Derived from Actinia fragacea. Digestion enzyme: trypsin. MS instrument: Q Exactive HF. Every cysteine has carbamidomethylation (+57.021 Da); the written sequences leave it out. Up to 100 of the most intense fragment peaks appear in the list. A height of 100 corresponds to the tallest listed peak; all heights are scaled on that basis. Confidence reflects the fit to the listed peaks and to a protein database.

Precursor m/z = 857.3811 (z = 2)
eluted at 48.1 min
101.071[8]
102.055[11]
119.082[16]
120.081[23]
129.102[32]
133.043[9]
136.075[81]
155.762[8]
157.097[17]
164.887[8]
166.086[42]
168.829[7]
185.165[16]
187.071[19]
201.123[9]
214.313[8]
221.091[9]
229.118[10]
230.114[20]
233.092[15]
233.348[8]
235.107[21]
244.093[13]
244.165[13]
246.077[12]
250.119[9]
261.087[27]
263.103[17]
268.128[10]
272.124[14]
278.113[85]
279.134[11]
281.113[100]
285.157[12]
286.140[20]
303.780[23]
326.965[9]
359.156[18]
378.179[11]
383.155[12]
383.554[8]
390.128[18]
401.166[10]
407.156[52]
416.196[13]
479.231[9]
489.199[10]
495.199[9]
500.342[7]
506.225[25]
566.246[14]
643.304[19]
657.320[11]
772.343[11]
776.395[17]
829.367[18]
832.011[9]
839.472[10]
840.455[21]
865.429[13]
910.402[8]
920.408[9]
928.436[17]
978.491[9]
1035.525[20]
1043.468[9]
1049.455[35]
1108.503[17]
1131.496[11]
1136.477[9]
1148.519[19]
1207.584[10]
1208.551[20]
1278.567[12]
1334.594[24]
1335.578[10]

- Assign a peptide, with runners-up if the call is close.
  YNEVDNKGEVEGVDF
Probability correct: 0.99

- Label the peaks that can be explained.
  imm. E = 102.055, imm. F = 120.081, int(GV-CO) = 129.102, imm. Y = 136.075, int(GV) = 157.097, y1 = 166.086, int(GE) = 187.071, int(EV-CO) = 201.123, int(EV) = 229.118, int(NE) = 244.093, a2 = 250.119, b2-NH3 = 261.087, y2-H2O = 263.103, int(GEV-H2O) = 268.128, int(GVD) = 272.124, b2 = 278.113, y2 = 281.113, int(GEV) = 286.140, b3-NH3 = 390.128, int(EGVD) = 401.166, b3 = 407.156, b4-NH3 = 489.199, b4 = 506.225, y5 = 566.246, b8 = 920.408, b9 = 1049.455, b10-NH3 = 1131.496, b10 = 1148.519, y11 = 1208.551, b12 = 1334.594